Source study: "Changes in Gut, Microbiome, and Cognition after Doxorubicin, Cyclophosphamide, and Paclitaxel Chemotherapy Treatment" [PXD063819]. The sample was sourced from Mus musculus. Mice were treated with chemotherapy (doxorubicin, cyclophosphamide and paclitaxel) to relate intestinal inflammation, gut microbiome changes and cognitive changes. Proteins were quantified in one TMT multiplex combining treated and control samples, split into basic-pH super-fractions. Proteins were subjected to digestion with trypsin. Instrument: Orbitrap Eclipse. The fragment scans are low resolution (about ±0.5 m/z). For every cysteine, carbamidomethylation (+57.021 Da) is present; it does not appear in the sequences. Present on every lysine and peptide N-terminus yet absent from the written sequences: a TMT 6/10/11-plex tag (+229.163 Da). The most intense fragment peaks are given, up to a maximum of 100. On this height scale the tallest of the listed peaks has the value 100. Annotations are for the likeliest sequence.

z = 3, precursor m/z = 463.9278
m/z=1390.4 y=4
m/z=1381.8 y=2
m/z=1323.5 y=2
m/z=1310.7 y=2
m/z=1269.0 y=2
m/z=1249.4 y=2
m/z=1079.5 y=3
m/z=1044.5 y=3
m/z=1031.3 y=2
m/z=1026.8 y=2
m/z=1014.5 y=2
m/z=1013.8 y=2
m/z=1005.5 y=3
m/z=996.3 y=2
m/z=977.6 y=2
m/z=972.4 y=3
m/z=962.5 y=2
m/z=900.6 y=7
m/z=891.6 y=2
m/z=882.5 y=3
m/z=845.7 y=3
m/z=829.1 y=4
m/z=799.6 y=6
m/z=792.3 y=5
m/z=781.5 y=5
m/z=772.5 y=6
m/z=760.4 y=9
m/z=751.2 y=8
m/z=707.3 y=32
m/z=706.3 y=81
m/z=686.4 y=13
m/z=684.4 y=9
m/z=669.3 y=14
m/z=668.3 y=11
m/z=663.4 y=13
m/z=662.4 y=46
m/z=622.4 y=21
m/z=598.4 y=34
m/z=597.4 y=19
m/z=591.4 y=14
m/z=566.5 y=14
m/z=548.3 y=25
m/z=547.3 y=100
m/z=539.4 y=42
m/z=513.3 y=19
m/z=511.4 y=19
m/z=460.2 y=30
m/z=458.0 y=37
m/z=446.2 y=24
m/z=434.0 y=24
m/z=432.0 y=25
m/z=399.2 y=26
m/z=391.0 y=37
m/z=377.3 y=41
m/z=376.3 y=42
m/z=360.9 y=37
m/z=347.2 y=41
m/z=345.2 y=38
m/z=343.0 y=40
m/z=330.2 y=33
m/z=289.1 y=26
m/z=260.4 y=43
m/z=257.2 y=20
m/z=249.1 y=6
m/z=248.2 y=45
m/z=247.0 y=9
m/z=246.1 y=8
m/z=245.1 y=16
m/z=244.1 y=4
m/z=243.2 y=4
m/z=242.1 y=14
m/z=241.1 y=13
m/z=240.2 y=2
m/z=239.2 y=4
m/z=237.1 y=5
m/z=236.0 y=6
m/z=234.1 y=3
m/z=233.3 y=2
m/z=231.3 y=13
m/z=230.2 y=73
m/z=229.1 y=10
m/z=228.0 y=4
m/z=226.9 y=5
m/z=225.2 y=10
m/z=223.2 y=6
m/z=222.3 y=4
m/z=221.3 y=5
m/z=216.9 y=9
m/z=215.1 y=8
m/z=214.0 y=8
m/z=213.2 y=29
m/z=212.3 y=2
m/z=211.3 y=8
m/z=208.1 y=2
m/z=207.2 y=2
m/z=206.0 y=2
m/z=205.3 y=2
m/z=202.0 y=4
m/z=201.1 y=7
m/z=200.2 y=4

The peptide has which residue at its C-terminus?
Arginine, written R.

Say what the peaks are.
{"229.1": "y2-NH3 or y6 3+", "246.1": "y2", "330.2": "y3-NH3", "343.0": "y6 2+", "347.2": "y3", "458.0": "p-H2O 3+", "460.2": "y4", "513.3": "b7-H2O 2+", "547.3": "y5", "548.3": "y5 M+1", "591.4": "b3", "684.4": "y6", "706.3": "b4", "707.3": "b4 M+1", "882.5": "y8-H2O"}

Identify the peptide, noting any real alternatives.
FITDHSITAR [99%]

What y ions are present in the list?
y2, y3, y4, y5 and y6.